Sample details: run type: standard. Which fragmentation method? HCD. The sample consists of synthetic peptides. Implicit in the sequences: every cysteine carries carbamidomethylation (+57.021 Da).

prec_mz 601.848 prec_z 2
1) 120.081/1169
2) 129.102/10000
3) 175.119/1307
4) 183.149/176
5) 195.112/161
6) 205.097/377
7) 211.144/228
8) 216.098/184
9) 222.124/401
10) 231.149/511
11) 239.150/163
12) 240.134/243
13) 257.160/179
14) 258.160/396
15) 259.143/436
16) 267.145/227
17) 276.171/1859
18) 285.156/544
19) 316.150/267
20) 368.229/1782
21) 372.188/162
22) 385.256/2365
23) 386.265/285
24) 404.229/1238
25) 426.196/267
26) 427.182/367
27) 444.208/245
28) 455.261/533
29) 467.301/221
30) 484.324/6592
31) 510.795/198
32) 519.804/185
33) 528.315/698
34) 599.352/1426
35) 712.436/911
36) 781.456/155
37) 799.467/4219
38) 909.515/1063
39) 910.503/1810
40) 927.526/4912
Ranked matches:
1. FKQSLDVPLR, probability 99%
Mods: none
Chemical formula: C55H91N15O15
Monoisotopic mass: 1201.6819 Da
Explained intensity: 71%
Order taken from the database: P8-L9
Annotated peaks:
m/z 120.081: imm. F
m/z 175.119: y1
m/z 183.149: int. PL-CO
m/z 211.144: int. PL
m/z 216.098: int. QS
m/z 257.160: int. KQ
m/z 258.160: b2-H2O
m/z 259.143: b2-NH3
m/z 276.171: b2
m/z 316.150: int. SLD
m/z 368.229: y3-NH3
m/z 385.256: y3
m/z 404.229: b3
m/z 444.208: int. QSLD
m/z 455.261: y8-H2O(2+)
m/z 467.301: y4-NH3
m/z 484.324: y4
m/z 519.804: y9-NH3(2+)
m/z 528.315: y9(2+)
m/z 599.352: y5
m/z 712.436: y6
m/z 781.456: y7-H2O
m/z 799.467: y7
m/z 909.515: y8-H2O
m/z 910.503: y8-NH3
m/z 927.526: y8